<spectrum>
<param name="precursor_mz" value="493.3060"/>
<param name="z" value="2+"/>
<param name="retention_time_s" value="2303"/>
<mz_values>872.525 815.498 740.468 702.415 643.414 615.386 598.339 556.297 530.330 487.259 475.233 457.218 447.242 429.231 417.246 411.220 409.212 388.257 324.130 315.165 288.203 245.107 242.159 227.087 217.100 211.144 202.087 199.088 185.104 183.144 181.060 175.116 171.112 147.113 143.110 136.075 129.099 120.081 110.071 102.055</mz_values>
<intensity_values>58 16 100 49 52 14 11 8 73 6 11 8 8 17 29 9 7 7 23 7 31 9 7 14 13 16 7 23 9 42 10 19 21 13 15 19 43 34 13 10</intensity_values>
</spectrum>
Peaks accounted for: 147.113 is y1 +K, 388.257 is y3 +QL, 615.386 is y5 +NL, 702.415 is y6 +S, 815.498 is y7 +L, 872.525 is y8 +G, 171.112 is b2 +LG, 315.165 is int. LSN
Possible peptides:
* LGLSNLQLK | 0.99
PTMs: none; Monoisotopic mass: 984.5968 Da; Error: +0.7 ppm; Bond coverage: 6 of 8; Neutral mass: 984.597 Da; Stretches of unproven order: N5-L6, Q7-L8
Probable second peptide in the scan: EDPLLEIR (2+, m/z 492.77): 288.203 is y2, 417.246 is y3, 530.330 is y4, 643.414 is y5, 740.468 is y6

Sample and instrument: Peptides were generated by digestion with trypsin.